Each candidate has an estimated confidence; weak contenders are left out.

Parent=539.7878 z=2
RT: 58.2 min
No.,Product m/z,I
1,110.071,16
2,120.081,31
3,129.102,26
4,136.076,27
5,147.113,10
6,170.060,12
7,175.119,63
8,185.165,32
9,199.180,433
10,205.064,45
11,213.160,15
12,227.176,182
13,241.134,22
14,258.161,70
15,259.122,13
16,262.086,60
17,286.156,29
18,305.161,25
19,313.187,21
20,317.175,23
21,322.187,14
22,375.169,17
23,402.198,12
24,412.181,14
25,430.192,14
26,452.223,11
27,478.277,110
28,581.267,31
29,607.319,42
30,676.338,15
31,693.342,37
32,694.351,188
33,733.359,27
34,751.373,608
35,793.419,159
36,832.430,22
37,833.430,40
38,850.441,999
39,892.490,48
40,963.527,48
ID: WVVIEYNR
How sure: 99%
Monoisotopic mass: 1077.5607 Da | Matched intensity: 18% | Cleavages seen: 6 of 7 | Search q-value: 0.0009 | Neutral mass: 1077.561 Da | Cleavage: one end was not made by the enzyme
Identified fragments: 136.076 -> Imm-Y | 175.119 -> y1 | 258.161 -> a2 | 286.156 -> b2 | 452.223 -> y3 | 581.267 -> y4 | 676.338 -> y5-H2O | 694.351 -> y5 | 793.419 -> y6 | 892.490 -> y7

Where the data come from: Enzyme: trypsin. Instrument of acquisition: Orbitrap Exploris 480.